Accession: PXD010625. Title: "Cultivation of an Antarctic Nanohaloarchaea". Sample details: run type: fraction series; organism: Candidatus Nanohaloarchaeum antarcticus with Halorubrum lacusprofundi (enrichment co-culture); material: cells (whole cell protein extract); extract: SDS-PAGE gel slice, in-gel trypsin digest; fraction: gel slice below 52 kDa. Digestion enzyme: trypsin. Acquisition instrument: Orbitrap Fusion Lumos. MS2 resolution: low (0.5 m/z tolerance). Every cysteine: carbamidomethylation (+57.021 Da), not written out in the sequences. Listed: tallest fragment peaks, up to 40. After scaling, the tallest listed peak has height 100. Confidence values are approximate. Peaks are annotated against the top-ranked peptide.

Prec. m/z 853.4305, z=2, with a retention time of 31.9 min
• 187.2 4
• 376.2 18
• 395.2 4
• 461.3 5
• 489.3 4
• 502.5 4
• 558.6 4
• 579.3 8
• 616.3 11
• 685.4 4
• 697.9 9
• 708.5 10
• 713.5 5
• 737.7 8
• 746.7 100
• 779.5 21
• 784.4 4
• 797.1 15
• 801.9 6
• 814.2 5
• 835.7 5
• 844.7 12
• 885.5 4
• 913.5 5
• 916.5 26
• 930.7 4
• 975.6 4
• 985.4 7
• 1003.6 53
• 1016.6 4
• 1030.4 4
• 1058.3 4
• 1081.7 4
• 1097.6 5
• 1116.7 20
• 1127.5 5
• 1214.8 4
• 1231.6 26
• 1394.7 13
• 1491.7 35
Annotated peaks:
- y3, 395.2
- y5, 579.3
- y6, 708.5
- y7, 779.5
- y8, 916.5
- y9, 1003.6
- y9 2+, 502.5
- y10, 1116.7
- y11, 1231.6
- y11 2+, 616.3
- y12, 1394.7
- y12 2+, 697.9
- y13, 1491.7
- y13 2+, 746.7
- y14 2+, 797.1
- b10, 1127.5
- y9-H2O, 985.4
- y11-NH3, 1214.8
- b6-H2O, 685.4
- a2, 187.2
- precursor-H2O 2+, 844.7
Match: LTPYDISHAEALGYR (prob. 99%)
Mods: none
Chemical formula: C77H116N20O24
Theoretical neutral mass: 1704.8471 Da
Mass error: -0.4 ppm
Intensity explained: 79%
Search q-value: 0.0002
Precursor neutral mass: 1704.846 Da
Order taken from the database: A11-L12, G13-R15